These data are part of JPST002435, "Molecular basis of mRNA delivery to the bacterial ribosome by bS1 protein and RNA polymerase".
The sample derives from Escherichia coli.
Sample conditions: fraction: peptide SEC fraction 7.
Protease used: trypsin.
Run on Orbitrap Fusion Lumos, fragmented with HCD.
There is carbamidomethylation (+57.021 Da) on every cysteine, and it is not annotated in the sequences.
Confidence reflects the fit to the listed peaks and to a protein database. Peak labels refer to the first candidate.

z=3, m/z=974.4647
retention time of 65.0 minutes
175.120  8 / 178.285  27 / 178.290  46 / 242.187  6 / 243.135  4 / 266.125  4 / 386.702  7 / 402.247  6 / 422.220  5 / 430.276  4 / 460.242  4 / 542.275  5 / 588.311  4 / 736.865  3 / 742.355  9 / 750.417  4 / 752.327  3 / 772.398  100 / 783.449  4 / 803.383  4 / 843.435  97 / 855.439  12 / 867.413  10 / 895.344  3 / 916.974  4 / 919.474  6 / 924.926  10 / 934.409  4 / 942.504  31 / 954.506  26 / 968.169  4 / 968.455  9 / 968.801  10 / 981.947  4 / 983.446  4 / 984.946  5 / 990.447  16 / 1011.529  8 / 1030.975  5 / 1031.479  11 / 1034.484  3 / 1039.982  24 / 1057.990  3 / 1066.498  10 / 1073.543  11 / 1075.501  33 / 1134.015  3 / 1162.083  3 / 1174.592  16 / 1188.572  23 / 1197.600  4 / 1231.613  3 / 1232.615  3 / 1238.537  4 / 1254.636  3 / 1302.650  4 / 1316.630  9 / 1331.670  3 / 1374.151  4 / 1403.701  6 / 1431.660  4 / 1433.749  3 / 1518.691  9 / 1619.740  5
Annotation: 175.120 [y1 +R]; 402.247 [y4 +GAV]; 588.311 [y6 +GE]; 772.398 [y8 +PS]; 386.702 [y8(2+)]; 843.435 [y9 +A]; 422.220 [y9(2+)]; 942.504 [y10 +V]; 1073.543 [y11 +M]; 1188.572 [y12 +D]; 1316.630 [y14 +GA]; 1431.660 [y15 +D]; 1518.691 [y16 +S]; 1619.740 [y17 +T]; 266.125 [b3 +GAH]; 542.275 [b5 +IY]; 742.355 [b7 +AE]; 855.439 [b8 +I]; 954.506 [b9 +V]; 1011.529 [b10 +G]; 1174.592 [b11 +Y]; 1231.613 [b12 +G]; 1302.650 [b13 +A]; 1403.701 [b14 +T]; 803.383 [b16(2+) +SD]; 867.413 [b18(2+) +GA]; 924.926 [b19(2+) +D]; 990.447 [b20(2+) +M]; 1039.982 [b21(2+) +V]; 1075.501 [b22(2+) +A]; 1374.151 [b29(2+)]; 736.865 [b15-18(2+)]; 1030.975 [b21-18(2+)]; 1066.498 [b22-18(2+)]; 968.455 [precursor-18(3+)]; 243.135 [EI internal]; 1031.479 [b21-18(2+) 13C]; 1232.615 [b12 13C]
Best match: GAHIYAEIVGYGATSDGADMVAPSGEGAVR
Reliability: confident
Modified residues: none | Molecular formula: C125H193N35O44S | Measured neutral mass: 2920.372 Da